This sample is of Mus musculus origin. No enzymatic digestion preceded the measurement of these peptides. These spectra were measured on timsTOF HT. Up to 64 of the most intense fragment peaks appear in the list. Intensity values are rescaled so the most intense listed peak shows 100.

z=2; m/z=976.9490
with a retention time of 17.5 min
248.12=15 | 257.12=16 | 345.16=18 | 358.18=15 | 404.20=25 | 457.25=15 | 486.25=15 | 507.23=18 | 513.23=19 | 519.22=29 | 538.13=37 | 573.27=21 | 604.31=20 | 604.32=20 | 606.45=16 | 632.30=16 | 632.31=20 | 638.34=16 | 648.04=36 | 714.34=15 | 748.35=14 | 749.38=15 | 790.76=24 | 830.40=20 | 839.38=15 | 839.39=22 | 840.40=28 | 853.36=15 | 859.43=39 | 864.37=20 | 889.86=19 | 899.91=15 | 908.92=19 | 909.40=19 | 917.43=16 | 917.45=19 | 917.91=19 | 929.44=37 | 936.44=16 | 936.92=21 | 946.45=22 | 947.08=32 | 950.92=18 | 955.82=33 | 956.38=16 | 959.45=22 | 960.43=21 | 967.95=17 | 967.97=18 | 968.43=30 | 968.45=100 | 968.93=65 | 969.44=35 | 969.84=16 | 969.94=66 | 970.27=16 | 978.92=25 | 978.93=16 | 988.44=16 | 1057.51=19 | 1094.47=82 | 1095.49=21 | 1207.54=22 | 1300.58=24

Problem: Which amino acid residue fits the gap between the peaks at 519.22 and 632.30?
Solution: The residue mass of leucine or isoleucine (L/I) is 113.08, which matches the gap of 113.08.

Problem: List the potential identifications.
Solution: FQQDLNISEESRSGNQT
Match confidence: firm

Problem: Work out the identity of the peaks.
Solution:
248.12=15 [y2] | 257.12=16 [unknown] | 345.16=18 [unknown] | 358.18=15 [unknown] | 404.20=25 [b3] | 457.25=15 [unknown] | 486.25=15 [unknown] | 507.23=18 [unknown] | 513.23=19 [unknown] | 519.22=29 [b4] | 538.13=37 [unknown] | 573.27=21 [unknown] | 604.31=20 [a5] | 604.32=20 [unknown] | 606.45=16 [unknown] | 632.30=16 [b5] | 632.31=20 [unknown] | 638.34=16 [unknown] | 648.04=36 [unknown] | 714.34=15 [unknown] | 748.35=14 [unknown] | 749.38=15 [unknown] | 790.76=24 [unknown] | 830.40=20 [unknown] | 839.38=15 [unknown] | 839.39=22 [y15++] | 840.40=28 [unknown] | 853.36=15 [unknown] | 859.43=39 [b7] | 864.37=20 [unknown] | 889.86=19 [unknown] | 899.91=15 [unknown] | 908.92=19 [b16-NH3++] | 909.40=19 [unknown] | 917.43=16 [b16++] | 917.45=19 [unknown] | 917.91=19 [unknown] | 929.44=37 [b8-NH3] | 936.44=16 [unknown] | 936.92=21 [unknown] | 946.45=22 [b8] | 947.08=32 [unknown] | 950.92=18 [unknown] | 955.82=33 [unknown] | 956.38=16 [unknown] | 959.45=22 [unknown] | 960.43=21 [unknown] | 967.95=17 [prec-H2O++] | 967.97=18 [unknown] | 968.43=30 [prec-NH3++] | 968.45=100 [unknown] | 968.93=65 [prec-NH3++ isotope] | 969.44=35 [unknown] | 969.84=16 [unknown] | 969.94=66 [unknown] | 970.27=16 [unknown] | 978.92=25 [unknown] | 978.93=16 [unknown] | 988.44=16 [unknown] | 1057.51=19 [b9-H2O] | 1094.47=82 [y10] | 1095.49=21 [unknown] | 1207.54=22 [y11] | 1300.58=24 [unknown]

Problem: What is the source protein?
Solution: DENN domain-containing protein 1B (Dennd1b, Q3U1T9), residues 750 to 766; it is shared, with other genes numbering 1.